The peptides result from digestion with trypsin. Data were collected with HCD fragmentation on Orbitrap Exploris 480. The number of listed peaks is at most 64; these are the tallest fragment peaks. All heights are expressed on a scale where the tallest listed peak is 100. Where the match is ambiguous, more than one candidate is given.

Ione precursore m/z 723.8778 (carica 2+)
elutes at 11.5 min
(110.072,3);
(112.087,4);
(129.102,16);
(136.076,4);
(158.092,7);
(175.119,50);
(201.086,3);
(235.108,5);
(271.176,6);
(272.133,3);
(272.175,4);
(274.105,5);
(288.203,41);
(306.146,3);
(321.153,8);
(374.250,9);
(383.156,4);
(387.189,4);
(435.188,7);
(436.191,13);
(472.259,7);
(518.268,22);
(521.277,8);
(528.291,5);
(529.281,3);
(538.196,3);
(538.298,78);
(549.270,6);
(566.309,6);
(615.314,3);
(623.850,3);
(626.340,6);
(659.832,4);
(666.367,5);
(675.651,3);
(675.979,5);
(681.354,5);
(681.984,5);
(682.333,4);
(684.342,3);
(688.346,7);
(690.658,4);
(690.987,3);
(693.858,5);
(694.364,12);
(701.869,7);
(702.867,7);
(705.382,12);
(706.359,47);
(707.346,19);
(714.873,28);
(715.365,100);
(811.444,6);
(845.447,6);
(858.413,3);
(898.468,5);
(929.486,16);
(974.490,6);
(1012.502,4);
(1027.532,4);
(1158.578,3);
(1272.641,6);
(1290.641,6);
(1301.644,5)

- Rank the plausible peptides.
  1. KGMREVVEAGTGGR [99%]

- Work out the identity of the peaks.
  112.09 is R-NH3 immonium, 158.09 is y1-NH3, 175.12 is y1, 272.13 is y3-NH3, 518.27 is y6, 529.28 is b10++, 659.83 is y13++, 714.87 is parent-H2O++, 715.37 is parent-NH3++, 845.45 is y9, 929.49 is b8, 974.49 is y10, 1272.64 is b13

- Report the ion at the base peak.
  The ion observed at m/z 715.365 is parent-NH3++. It represents the whole peptide after loss of ammonia.